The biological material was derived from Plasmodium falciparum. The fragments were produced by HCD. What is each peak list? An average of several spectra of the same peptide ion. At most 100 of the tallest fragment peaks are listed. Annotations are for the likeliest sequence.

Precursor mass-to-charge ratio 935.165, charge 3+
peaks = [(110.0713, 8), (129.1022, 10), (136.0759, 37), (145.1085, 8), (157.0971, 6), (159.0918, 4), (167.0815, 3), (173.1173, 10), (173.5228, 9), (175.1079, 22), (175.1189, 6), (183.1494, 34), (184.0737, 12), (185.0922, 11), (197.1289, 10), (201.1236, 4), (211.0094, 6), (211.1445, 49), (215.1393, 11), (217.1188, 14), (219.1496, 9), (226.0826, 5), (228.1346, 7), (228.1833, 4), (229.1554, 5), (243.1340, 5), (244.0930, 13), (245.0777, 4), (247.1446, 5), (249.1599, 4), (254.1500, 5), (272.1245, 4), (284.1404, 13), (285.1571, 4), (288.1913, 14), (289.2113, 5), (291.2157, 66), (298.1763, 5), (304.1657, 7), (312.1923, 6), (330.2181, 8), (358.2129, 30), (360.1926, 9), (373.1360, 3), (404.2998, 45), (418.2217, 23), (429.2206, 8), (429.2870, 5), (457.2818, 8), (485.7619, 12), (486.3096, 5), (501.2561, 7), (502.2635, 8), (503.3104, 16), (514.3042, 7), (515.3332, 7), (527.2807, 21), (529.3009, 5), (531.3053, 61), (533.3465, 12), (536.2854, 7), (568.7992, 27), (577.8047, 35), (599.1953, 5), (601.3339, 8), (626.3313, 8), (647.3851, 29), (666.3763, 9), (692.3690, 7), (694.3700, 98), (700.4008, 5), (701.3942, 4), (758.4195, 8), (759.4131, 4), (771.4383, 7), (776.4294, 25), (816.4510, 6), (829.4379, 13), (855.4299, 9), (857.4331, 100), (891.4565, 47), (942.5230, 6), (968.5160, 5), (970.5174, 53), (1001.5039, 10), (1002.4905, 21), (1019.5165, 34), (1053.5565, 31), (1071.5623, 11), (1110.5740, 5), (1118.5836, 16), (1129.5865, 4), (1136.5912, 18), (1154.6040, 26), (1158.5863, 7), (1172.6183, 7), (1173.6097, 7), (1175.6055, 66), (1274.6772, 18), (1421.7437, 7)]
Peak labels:
291.2157 → y1+
404.2998 → y2+
533.3465 → y3+
647.3851 → y4+
776.4294 → y5+
891.4565 → y6+
1019.5165 → y7+
1118.5836 → y8+
1175.6055 → y9+
1274.6772 → y10+
1421.7437 → y11+
816.4510 → y13++
418.2217 → b2+
531.3053 → b3+
694.3700 → b4+
857.4331 → b5+
970.5174 → b6+
1071.5623 → b7+
1172.6183 → b8+
515.3332 → y3-H2O+
758.4195 → y5-H2O+
1001.5039 → y7-H2O+
1002.4905 → y7-NH3+
501.2561 → y7-H2O++
1158.5863 → y9-NH3+
1053.5565 → b7-H2O+
1154.6040 → b8-H2O+
503.3104 → a3+
666.3763 → a4+
829.4379 → a5+
942.5230 → a6+
129.1022 → int. VG-CO
157.0971 → int. VG
183.1494 → int. PL-CO
197.1289 → int. IT-H2O
211.1445 → int. PL
215.1393 → int. IT
219.1496 → int. FV-CO
228.1346 → int. VQ
243.1340 → int. EL
244.0930 → int. QD
245.0777 → int. DE
247.1446 → int. FV
285.1571 → int. GVQ
304.1657 → int. FVG
312.1923 → int. TPL
358.2129 → int. PLF
373.1360 → int. QDE
457.2818 → int. PLFV
514.3042 → int. PLFVG
136.0759 → imm(Y)
159.0918 → imm(W)
145.1085 → intact tag
759.4131 → y5-H2O+ iso1
1173.6097 → b8+ iso1
Best match: [iTRAQ4plex]-SWIYYITTPLFVGVQDENELK[iTRAQ4plex]
Estimated probability: 99%
Calculated monoisotopic mass: 2802.4724 Da; Intensity explained: 74%; Order not fixed by the main ion series: S1-W2, P9-L10